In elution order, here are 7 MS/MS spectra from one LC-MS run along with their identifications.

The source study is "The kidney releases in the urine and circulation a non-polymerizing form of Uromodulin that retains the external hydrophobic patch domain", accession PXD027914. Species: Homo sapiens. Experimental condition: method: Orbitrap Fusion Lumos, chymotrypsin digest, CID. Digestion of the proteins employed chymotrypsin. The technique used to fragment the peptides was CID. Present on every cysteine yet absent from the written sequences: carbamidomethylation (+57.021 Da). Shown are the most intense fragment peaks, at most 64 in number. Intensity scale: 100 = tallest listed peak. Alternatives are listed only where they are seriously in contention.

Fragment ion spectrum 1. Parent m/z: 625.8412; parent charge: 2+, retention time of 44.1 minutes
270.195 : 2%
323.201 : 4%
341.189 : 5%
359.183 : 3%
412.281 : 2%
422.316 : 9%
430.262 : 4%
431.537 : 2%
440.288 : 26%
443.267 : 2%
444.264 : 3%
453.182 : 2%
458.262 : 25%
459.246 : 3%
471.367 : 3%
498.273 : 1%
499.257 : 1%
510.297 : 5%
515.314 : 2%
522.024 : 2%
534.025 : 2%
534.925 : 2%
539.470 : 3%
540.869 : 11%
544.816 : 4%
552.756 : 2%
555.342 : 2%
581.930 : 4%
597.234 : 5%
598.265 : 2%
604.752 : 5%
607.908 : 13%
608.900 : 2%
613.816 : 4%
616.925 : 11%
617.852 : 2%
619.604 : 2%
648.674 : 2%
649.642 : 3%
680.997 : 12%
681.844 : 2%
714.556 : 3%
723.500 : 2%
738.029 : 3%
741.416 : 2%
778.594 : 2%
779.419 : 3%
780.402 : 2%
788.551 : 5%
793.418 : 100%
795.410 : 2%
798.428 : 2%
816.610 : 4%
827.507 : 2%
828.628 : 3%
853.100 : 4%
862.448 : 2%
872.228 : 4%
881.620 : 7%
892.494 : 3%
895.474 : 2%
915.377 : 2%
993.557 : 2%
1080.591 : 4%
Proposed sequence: AVSTVPVSGPSHL
How sure: 99%
PTMs: none
Formula: C55H91N15O18
Theoretical neutral mass: 1249.6667 Da
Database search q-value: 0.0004
Fragment ions:
270.195 : 2% unknown
323.201 : 4% unknown
341.189 : 5% b4-H2O
359.183 : 3% b4
412.281 : 2% unknown
422.316 : 9% unknown
430.262 : 4% a5
431.537 : 2% unknown
440.288 : 26% unknown
443.267 : 2% unknown
444.264 : 3% unknown
453.182 : 2% unknown
458.262 : 25% b5
459.246 : 3% unknown
471.367 : 3% unknown
498.273 : 1% unknown
499.257 : 1% unknown
510.297 : 5% unknown
515.314 : 2% unknown
522.024 : 2% unknown
534.025 : 2% unknown
534.925 : 2% unknown
539.470 : 3% unknown
540.869 : 11% unknown
544.816 : 4% unknown
552.756 : 2% unknown
555.342 : 2% unknown
581.930 : 4% unknown
597.234 : 5% unknown
598.265 : 2% unknown
604.752 : 5% unknown
607.908 : 13% unknown
608.900 : 2% unknown
613.816 : 4% unknown
616.925 : 11% unknown
617.852 : 2% unknown
619.604 : 2% unknown
648.674 : 2% unknown
649.642 : 3% unknown
680.997 : 12% unknown
681.844 : 2% unknown
714.556 : 3% unknown
723.500 : 2% unknown
738.029 : 3% unknown
741.416 : 2% b8
778.594 : 2% unknown
779.419 : 3% unknown
780.402 : 2% b9-H2O
788.551 : 5% unknown
793.418 : 100% y8
795.410 : 2% unknown
798.428 : 2% b9
816.610 : 4% unknown
827.507 : 2% unknown
828.628 : 3% unknown
853.100 : 4% unknown
862.448 : 2% unknown
872.228 : 4% unknown
881.620 : 7% unknown
892.494 : 3% y9
895.474 : 2% b10
915.377 : 2% unknown
993.557 : 2% y10
1080.591 : 4% y11

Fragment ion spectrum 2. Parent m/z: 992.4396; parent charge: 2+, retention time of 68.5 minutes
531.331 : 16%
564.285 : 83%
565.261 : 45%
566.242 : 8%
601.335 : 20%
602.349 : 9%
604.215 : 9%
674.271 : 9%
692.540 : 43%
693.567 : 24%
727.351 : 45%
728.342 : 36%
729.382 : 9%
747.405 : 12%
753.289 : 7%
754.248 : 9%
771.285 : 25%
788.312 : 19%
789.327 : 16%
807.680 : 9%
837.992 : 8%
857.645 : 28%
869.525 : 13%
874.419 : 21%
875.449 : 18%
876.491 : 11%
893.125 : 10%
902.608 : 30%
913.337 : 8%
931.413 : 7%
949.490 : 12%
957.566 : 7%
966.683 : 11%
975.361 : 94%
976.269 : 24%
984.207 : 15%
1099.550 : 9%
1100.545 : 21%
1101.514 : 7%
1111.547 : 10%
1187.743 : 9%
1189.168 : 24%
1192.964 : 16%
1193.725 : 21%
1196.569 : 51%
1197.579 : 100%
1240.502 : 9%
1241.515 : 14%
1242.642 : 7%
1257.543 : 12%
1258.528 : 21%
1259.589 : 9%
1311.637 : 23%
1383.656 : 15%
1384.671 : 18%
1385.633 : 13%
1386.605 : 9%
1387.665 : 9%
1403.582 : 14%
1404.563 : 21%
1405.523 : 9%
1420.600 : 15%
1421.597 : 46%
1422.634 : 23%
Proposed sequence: LSDENDNPPQFYPREY
How sure: 90%
PTMs: none
Formula: C88H122N22O31
Theoretical neutral mass: 1982.8646 Da
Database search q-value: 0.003
Fragment ions:
531.331 : 16% unknown
564.285 : 83% y4
565.261 : 45% unknown
566.242 : 8% unknown
601.335 : 20% unknown
602.349 : 9% unknown
604.215 : 9% unknown
674.271 : 9% b6
692.540 : 43% unknown
693.567 : 24% unknown
727.351 : 45% y5
728.342 : 36% y5 iso1
729.382 : 9% unknown
747.405 : 12% unknown
753.289 : 7% unknown
754.248 : 9% unknown
771.285 : 25% b7-NH3
788.312 : 19% b7
789.327 : 16% b7 iso1
807.680 : 9% unknown
837.992 : 8% unknown
857.645 : 28% unknown
869.525 : 13% unknown
874.419 : 21% y6
875.449 : 18% unknown
876.491 : 11% unknown
893.125 : 10% unknown
902.608 : 30% unknown
913.337 : 8% unknown
931.413 : 7% unknown
949.490 : 12% unknown
957.566 : 7% unknown
966.683 : 11% unknown
975.361 : 94% unknown
976.269 : 24% unknown
984.207 : 15% unknown
1099.550 : 9% y8
1100.545 : 21% unknown
1101.514 : 7% unknown
1111.547 : 10% unknown
1187.743 : 9% unknown
1189.168 : 24% unknown
1192.964 : 16% unknown
1193.725 : 21% unknown
1196.569 : 51% y9
1197.579 : 100% unknown
1240.502 : 9% b11-NH3
1241.515 : 14% unknown
1242.642 : 7% unknown
1257.543 : 12% b11
1258.528 : 21% unknown
1259.589 : 9% unknown
1311.637 : 23% unknown
1383.656 : 15% unknown
1384.671 : 18% unknown
1385.633 : 13% unknown
1386.605 : 9% unknown
1387.665 : 9% unknown
1403.582 : 14% b12-NH3
1404.563 : 21% b12-NH3 iso1
1405.523 : 9% unknown
1420.600 : 15% b12
1421.597 : 46% unknown
1422.634 : 23% unknown

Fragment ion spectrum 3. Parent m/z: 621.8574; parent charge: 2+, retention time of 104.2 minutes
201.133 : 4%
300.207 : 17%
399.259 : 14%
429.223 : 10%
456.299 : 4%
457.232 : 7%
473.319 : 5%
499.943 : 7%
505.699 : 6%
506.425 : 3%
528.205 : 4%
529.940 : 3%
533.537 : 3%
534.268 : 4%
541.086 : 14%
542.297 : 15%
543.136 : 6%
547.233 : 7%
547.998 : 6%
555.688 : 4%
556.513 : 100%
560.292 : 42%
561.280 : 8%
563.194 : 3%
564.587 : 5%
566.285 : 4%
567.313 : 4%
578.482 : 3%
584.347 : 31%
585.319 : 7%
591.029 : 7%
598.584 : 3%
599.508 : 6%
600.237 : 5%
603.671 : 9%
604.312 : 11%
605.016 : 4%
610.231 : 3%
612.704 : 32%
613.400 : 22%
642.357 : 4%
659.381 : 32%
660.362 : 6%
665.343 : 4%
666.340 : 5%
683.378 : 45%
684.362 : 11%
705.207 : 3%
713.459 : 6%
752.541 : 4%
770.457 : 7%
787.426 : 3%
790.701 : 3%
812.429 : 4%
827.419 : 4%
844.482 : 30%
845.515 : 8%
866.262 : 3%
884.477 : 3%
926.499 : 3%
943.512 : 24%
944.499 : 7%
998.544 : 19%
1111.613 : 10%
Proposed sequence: SLVVGQVSNNLL
How sure: 99%
PTMs: none
Formula: C54H95N15O18
Theoretical neutral mass: 1241.6980 Da
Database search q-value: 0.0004
Fragment ions:
201.133 : 4% unknown
300.207 : 17% unknown
399.259 : 14% b4
429.223 : 10% unknown
456.299 : 4% b5
457.232 : 7% unknown
473.319 : 5% unknown
499.943 : 7% unknown
505.699 : 6% unknown
506.425 : 3% unknown
528.205 : 4% unknown
529.940 : 3% unknown
533.537 : 3% unknown
534.268 : 4% unknown
541.086 : 14% unknown
542.297 : 15% y5-H2O
543.136 : 6% unknown
547.233 : 7% unknown
547.998 : 6% unknown
555.688 : 4% unknown
556.513 : 100% unknown
560.292 : 42% y5
561.280 : 8% unknown
563.194 : 3% unknown
564.587 : 5% unknown
566.285 : 4% unknown
567.313 : 4% b6-NH3
578.482 : 3% unknown
584.347 : 31% b6
585.319 : 7% unknown
591.029 : 7% unknown
598.584 : 3% unknown
599.508 : 6% unknown
600.237 : 5% unknown
603.671 : 9% unknown
604.312 : 11% unknown
605.016 : 4% unknown
610.231 : 3% unknown
612.704 : 32% unknown
613.400 : 22% unknown
642.357 : 4% y6-NH3
659.381 : 32% y6
660.362 : 6% unknown
665.343 : 4% unknown
666.340 : 5% unknown
683.378 : 45% unknown
684.362 : 11% unknown
705.207 : 3% unknown
713.459 : 6% unknown
752.541 : 4% unknown
770.457 : 7% b8
787.426 : 3% y7
790.701 : 3% unknown
812.429 : 4% unknown
827.419 : 4% y8-NH3
844.482 : 30% y8
845.515 : 8% unknown
866.262 : 3% unknown
884.477 : 3% b9
926.499 : 3% y9-NH3
943.512 : 24% y9
944.499 : 7% unknown
998.544 : 19% b10
1111.613 : 10% b11

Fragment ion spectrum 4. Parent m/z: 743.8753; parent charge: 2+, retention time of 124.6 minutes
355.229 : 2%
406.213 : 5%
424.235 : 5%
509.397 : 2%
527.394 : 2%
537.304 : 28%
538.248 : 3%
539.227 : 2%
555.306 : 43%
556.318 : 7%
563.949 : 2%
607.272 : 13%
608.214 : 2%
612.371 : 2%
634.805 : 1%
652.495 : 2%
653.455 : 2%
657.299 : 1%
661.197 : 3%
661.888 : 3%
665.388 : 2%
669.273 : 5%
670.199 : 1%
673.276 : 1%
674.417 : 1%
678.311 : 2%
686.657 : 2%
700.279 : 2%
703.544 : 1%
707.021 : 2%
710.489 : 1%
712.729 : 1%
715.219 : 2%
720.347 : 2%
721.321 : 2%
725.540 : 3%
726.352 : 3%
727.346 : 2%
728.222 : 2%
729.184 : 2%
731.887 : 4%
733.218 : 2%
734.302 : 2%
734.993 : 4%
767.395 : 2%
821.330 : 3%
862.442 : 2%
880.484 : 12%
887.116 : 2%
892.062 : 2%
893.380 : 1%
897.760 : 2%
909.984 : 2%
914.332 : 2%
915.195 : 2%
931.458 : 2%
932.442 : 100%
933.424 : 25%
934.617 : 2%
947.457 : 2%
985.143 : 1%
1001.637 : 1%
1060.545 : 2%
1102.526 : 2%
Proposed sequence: SIPSGIPDLPQDTF
How sure: 90%
PTMs: none
Formula: C67H103N15O23
Theoretical neutral mass: 1485.7351 Da
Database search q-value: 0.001
Fragment ions:
355.229 : 2% unknown
406.213 : 5% unknown
424.235 : 5% b5-H2O
509.397 : 2% unknown
527.394 : 2% unknown
537.304 : 28% b6-H2O
538.248 : 3% unknown
539.227 : 2% unknown
555.306 : 43% b6
556.318 : 7% b6 iso1
563.949 : 2% unknown
607.272 : 13% y5
608.214 : 2% unknown
612.371 : 2% unknown
634.805 : 1% unknown
652.495 : 2% unknown
653.455 : 2% unknown
657.299 : 1% unknown
661.197 : 3% unknown
661.888 : 3% unknown
665.388 : 2% unknown
669.273 : 5% unknown
670.199 : 1% unknown
673.276 : 1% unknown
674.417 : 1% unknown
678.311 : 2% unknown
686.657 : 2% unknown
700.279 : 2% unknown
703.544 : 1% unknown
707.021 : 2% unknown
710.489 : 1% unknown
712.729 : 1% unknown
715.219 : 2% unknown
720.347 : 2% y6
721.321 : 2% unknown
725.540 : 3% unknown
726.352 : 3% unknown
727.346 : 2% unknown
728.222 : 2% unknown
729.184 : 2% unknown
731.887 : 4% unknown
733.218 : 2% unknown
734.302 : 2% unknown
734.993 : 4% unknown
767.395 : 2% b8
821.330 : 3% unknown
862.442 : 2% b9-H2O
880.484 : 12% b9
887.116 : 2% unknown
892.062 : 2% unknown
893.380 : 1% unknown
897.760 : 2% unknown
909.984 : 2% unknown
914.332 : 2% unknown
915.195 : 2% unknown
931.458 : 2% unknown
932.442 : 100% y8
933.424 : 25% unknown
934.617 : 2% unknown
947.457 : 2% unknown
985.143 : 1% unknown
1001.637 : 1% unknown
1060.545 : 2% unknown
1102.526 : 2% y10

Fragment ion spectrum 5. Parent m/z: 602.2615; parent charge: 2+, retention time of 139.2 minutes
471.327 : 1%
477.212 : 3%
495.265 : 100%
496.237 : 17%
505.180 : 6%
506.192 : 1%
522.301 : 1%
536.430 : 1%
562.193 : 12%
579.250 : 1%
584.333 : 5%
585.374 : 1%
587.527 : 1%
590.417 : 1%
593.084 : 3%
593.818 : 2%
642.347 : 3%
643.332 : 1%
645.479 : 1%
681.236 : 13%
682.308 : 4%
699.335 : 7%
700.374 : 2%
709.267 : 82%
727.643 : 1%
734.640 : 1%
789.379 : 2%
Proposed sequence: [Gln->pyro-Glu]-QMDFGFPEHL
How sure: 90%
PTMs: cyclisation to pyroglutamate on the N-terminus
Formula: C56H74N12O16S
Theoretical neutral mass: 1202.5066 Da
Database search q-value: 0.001
Fragment ions:
471.327 : 1% unknown
477.212 : 3% unknown
495.265 : 100% y4
496.237 : 17% unknown
505.180 : 6% b4
506.192 : 1% b4 iso1
522.301 : 1% unknown
536.430 : 1% unknown
562.193 : 12% b5
579.250 : 1% unknown
584.333 : 5% unknown
585.374 : 1% unknown
587.527 : 1% unknown
590.417 : 1% unknown
593.084 : 3% unknown
593.818 : 2% unknown
642.347 : 3% y5
643.332 : 1% unknown
645.479 : 1% unknown
681.236 : 13% unknown
682.308 : 4% unknown
699.335 : 7% y6
700.374 : 2% unknown
709.267 : 82% b6
727.643 : 1% unknown
734.640 : 1% unknown
789.379 : 2% unknown

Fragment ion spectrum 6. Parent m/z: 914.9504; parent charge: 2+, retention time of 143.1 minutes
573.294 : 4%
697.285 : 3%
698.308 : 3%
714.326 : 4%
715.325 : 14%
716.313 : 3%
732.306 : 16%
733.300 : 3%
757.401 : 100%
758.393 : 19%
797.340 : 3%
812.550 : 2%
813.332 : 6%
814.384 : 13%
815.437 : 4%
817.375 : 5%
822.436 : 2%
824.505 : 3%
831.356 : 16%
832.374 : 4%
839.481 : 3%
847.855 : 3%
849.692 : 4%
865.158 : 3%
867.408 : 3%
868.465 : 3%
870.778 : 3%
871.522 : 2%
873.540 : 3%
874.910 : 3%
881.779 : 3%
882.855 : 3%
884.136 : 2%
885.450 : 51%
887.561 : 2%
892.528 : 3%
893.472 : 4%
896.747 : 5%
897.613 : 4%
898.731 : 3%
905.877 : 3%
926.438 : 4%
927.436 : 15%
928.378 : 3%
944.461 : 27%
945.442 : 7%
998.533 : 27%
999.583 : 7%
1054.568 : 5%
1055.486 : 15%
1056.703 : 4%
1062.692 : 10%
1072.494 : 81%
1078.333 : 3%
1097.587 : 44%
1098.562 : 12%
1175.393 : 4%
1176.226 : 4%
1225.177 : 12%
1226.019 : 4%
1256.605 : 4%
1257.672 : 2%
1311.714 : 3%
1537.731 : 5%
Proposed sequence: NSNAMDVVLQPSPALSW
How sure: 90%
PTMs: none
Formula: C80H125N21O26S
Theoretical neutral mass: 1827.8825 Da
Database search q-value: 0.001
Fragment ions:
573.294 : 4% y5
697.285 : 3% unknown
698.308 : 3% unknown
714.326 : 4% unknown
715.325 : 14% unknown
716.313 : 3% unknown
732.306 : 16% b7
733.300 : 3% b7 iso1
757.401 : 100% y7
758.393 : 19% y7 iso1
797.340 : 3% unknown
812.550 : 2% unknown
813.332 : 6% b8-H2O
814.384 : 13% unknown
815.437 : 4% unknown
817.375 : 5% unknown
822.436 : 2% unknown
824.505 : 3% unknown
831.356 : 16% b8
832.374 : 4% unknown
839.481 : 3% unknown
847.855 : 3% unknown
849.692 : 4% unknown
865.158 : 3% unknown
867.408 : 3% y8-H2O
868.465 : 3% unknown
870.778 : 3% unknown
871.522 : 2% unknown
873.540 : 3% unknown
874.910 : 3% unknown
881.779 : 3% unknown
882.855 : 3% unknown
884.136 : 2% unknown
885.450 : 51% y8
887.561 : 2% unknown
892.528 : 3% unknown
893.472 : 4% unknown
896.747 : 5% unknown
897.613 : 4% unknown
898.731 : 3% unknown
905.877 : 3% unknown
926.438 : 4% b9-H2O
927.436 : 15% b9-NH3
928.378 : 3% unknown
944.461 : 27% b9
945.442 : 7% unknown
998.533 : 27% y9
999.583 : 7% unknown
1054.568 : 5% unknown
1055.486 : 15% b10-NH3
1056.703 : 4% unknown
1062.692 : 10% unknown
1072.494 : 81% b10
1078.333 : 3% unknown
1097.587 : 44% y10
1098.562 : 12% unknown
1175.393 : 4% unknown
1176.226 : 4% unknown
1225.177 : 12% unknown
1226.019 : 4% unknown
1256.605 : 4% b12
1257.672 : 2% unknown
1311.714 : 3% y12
1537.731 : 5% b15

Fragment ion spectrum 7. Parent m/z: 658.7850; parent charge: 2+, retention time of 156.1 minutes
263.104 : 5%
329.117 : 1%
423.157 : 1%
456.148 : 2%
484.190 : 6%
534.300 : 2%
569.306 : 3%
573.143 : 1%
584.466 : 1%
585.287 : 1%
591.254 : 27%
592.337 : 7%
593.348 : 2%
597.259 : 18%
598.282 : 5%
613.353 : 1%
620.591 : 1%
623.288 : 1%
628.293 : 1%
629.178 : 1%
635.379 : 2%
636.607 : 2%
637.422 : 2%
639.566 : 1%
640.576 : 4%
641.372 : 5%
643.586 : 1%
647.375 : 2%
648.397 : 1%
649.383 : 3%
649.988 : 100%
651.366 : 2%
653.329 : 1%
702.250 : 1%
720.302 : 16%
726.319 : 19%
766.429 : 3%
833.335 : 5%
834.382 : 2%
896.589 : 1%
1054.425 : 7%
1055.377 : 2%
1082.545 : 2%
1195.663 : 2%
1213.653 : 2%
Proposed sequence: [Gln->pyro-Glu]-QADWIEPACPF
How sure: 99%
PTMs: cyclisation to pyroglutamate on the N-terminus
Formula: C61H81N13O18S
Theoretical neutral mass: 1315.5543 Da
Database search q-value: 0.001
Fragment ions:
263.104 : 5% unknown
329.117 : 1% unknown
423.157 : 1% y3
456.148 : 2% unknown
484.190 : 6% b4
534.300 : 2% unknown
569.306 : 3% unknown
573.143 : 1% unknown
584.466 : 1% unknown
585.287 : 1% unknown
591.254 : 27% y5
592.337 : 7% unknown
593.348 : 2% unknown
597.259 : 18% b5
598.282 : 5% unknown
613.353 : 1% unknown
620.591 : 1% unknown
623.288 : 1% unknown
628.293 : 1% unknown
629.178 : 1% unknown
635.379 : 2% unknown
636.607 : 2% unknown
637.422 : 2% unknown
639.566 : 1% unknown
640.576 : 4% unknown
641.372 : 5% unknown
643.586 : 1% unknown
647.375 : 2% unknown
648.397 : 1% unknown
649.383 : 3% unknown
649.988 : 100% unknown
651.366 : 2% unknown
653.329 : 1% unknown
702.250 : 1% unknown
720.302 : 16% y6
726.319 : 19% b6
766.429 : 3% unknown
833.335 : 5% unknown
834.382 : 2% unknown
896.589 : 1% unknown
1054.425 : 7% b9
1055.377 : 2% unknown
1082.545 : 2% unknown
1195.663 : 2% unknown
1213.653 : 2% unknown